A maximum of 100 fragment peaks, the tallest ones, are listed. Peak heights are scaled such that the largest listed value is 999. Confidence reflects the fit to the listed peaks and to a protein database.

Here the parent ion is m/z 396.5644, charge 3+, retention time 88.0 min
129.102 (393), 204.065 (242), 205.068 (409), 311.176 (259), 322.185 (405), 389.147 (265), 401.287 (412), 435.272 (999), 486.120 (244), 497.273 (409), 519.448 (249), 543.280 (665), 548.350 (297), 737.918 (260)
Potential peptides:
#1 KDAIDPLLFR (confidence 0.90)
PTMs: none | Precursor error: +0.3 ppm | Explained intensity: 43% | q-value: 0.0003 | Protein match: Bromodomain adjacent to zinc finger domain protein 1A (Baz1a, O88379) | Position in protein: 182-191 | Protein's organism: Mus musculus | Observed mass: 1186.671 Da | Order not fixed by the main ion series: K1-D5, F9-R10
Peaks accounted for: 435.27 = y3 | 543.28 = b5 | 322.19 = y2 | 548.35 = y4

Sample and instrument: The sample under study is from Mus musculus. Digest: trypsin. The instrument was Orbitrap Exploris 480, and the fragmentation method was HCD.